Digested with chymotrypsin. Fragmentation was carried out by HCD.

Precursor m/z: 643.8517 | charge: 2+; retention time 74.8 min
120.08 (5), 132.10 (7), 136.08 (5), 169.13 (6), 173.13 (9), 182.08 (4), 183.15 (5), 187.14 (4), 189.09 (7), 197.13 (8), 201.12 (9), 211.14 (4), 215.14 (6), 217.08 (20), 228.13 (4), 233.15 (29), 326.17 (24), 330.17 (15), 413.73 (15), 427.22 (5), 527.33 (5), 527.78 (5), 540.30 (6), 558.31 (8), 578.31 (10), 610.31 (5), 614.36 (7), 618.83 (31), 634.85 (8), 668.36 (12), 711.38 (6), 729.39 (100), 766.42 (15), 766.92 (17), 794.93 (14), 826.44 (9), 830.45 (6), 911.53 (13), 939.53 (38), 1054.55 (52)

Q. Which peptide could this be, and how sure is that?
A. VRVTASDPLDTL (near certain)

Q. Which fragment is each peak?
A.
y1 132.10
int. VT-CO 173.13
int. PL-CO 183.15
int. DT-CO 189.09
int. VT 201.12
int. PL 211.14
y2-H2O 215.14
int. DT 217.08
y2 233.15
int. DPL 326.17
y3-H2O 330.17
b8++ 413.73
int. PLDT 427.22
b5 527.33
b10++ 527.78
y5-H2O 540.30
y5 558.31
b11++ 578.31
b6 614.36
precursor-H2O++ 634.85
b7-H2O 711.38
b7 729.39
b8 826.44
a9 911.53
b9 939.53
b10 1054.55